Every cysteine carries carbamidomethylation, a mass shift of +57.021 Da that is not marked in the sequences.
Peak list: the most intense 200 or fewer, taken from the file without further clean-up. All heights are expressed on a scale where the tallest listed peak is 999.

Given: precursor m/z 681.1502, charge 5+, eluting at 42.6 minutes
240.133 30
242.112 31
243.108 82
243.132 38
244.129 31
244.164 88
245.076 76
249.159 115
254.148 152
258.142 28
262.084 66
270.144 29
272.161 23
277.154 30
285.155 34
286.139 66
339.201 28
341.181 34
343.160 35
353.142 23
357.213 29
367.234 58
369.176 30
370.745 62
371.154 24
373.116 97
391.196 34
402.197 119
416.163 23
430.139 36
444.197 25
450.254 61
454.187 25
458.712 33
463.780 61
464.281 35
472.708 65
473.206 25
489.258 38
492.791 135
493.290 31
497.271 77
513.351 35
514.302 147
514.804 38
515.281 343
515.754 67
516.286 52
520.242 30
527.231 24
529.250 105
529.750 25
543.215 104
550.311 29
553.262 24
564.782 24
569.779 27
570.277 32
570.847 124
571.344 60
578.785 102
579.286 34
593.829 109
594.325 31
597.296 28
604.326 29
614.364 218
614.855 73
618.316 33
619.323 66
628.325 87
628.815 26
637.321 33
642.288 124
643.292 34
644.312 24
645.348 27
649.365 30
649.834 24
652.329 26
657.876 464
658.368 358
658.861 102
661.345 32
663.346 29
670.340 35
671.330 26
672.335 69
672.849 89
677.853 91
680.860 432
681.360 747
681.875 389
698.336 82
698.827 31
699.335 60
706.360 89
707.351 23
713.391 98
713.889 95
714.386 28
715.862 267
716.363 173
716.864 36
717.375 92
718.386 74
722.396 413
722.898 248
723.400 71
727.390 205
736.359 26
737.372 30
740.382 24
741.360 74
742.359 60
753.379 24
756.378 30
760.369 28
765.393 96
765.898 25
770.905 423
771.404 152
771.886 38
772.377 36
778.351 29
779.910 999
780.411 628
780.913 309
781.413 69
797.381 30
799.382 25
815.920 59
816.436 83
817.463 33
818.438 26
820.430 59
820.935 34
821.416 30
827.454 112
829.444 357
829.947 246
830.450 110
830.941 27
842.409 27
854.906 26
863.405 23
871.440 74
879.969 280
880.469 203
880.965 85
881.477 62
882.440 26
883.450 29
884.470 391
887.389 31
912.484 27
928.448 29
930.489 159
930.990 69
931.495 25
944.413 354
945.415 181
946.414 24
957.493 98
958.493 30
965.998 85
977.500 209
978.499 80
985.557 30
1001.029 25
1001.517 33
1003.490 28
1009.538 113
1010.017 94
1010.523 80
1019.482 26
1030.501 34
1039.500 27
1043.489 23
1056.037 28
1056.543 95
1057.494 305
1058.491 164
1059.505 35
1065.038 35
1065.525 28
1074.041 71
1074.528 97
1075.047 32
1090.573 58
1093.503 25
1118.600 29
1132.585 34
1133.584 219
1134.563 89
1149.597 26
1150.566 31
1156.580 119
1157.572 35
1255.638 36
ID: TGDKIPCDGIVVEGTTTVDESSLTGEARPIRK
Conf.: 99%
Runners-up: none in contention
Mods: only the fixed ones | Precursor error: +0.1 ppm | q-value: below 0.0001 | Precursor neutral mass: 3400.715 Da | Stretches of unproven order: T1-K4, P6-D8, G14-T15, G25-E26, A27-R28, P29-K32
Assigned peaks:
244.129	int DK
245.076	int DE
254.148	int LTG-H2O
258.142	b5^2
272.161	int LTG
286.139	int DGI
357.213	int DKI
370.745	y6^2
373.116	int PCD
402.197	b4
430.139	int PCDG
444.197	b8^2
463.780	y8^2
464.281	y8^2 13C
472.708	b9^2
473.206	b9^2 13C
497.271	b5-H2O
513.351	y4
514.302	y9^2
514.804	y9^2 13C
515.281	b5
516.286	b5 13C
520.242	b10-H2O^2
529.250	b10^2
529.750	b10^2 13C
569.779	b11-H2O^2
570.277	b11-NH3^2
570.847	y10^2
571.344	y10^2 13C
578.785	b11^2
579.286	b11^2 13C
614.364	y11^2
619.323	b12-H2O^2
628.325	b12^2
642.288	int PCDGIV
643.292	int PCDGIV 13C
649.365	y12-NH3^2
657.876	y12^2
713.391	y13-H2O^2
713.889	y13-H2O^2 13C
714.386	y13-H2O^2 13C2
722.396	y13^2
722.898	y13^2 13C
723.400	y13^2 13C2
770.905	y14-H2O^2
771.404	y14-H2O^2 13C
771.886	b15^2
779.910	y14^2
780.411	y14^2 13C
780.913	y14^2 13C2
781.413	y14^2 13C3
820.430	y15-H2O^2
820.935	y15-H2O^2 13C
829.444	y15^2
829.947	y15^2 13C
830.450	y15^2 13C2
879.969	y16^2
880.469	y16^2 13C
880.965	y16^2 13C2
887.389	b8
930.489	y17^2
930.990	y17^2 13C
931.495	y17^2 13C2
944.413	b9
945.415	b9 13C
946.414	b9 13C2
1009.538	y19^2
1057.494	b10
1058.491	b10 13C
1065.038	y20-H2O^2
1065.525	y20-NH3^2
1074.041	y20^2
1156.580	b11
1255.638	b12

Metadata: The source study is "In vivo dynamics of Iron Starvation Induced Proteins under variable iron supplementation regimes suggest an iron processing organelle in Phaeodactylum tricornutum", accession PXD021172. Origin (species): Phaeodactylum tricornutum. Conditions of this sample: material: cells. Protein cleavage by trypsin. Spectra were acquired on Q Exactive Plus.